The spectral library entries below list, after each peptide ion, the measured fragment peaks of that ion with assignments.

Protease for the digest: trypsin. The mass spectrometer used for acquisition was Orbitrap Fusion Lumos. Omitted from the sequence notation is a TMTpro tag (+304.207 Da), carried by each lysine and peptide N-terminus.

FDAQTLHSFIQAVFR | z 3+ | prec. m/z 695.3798
110.071 20 imm. H
186.352 9
225.098 9
226.809 7
226.824 100
227.727 6
230.170 7
243.347 6
243.395 7
253.023 7
292.185 6
339.201 10
340.250 66
388.288 8
425.225 9
451.321 22
515.819 10
548.372 18
559.357 14
567.311 26 b2
602.815 8 b8^2+
620.346 9 y5
638.346 15 b3
689.706 9 prec-NH3^3+
698.406 7
732.456 15
745.403 8
766.403 13 b4
792.490 7
849.445 13 b5-H2O
867.454 17 b5
880.502 15 y7
963.008 11
966.013 8
967.537 37 y8
980.534 8 b6
1104.595 15 y9
1105.597 18 y9 13C
1155.788 7
Confidence: 99%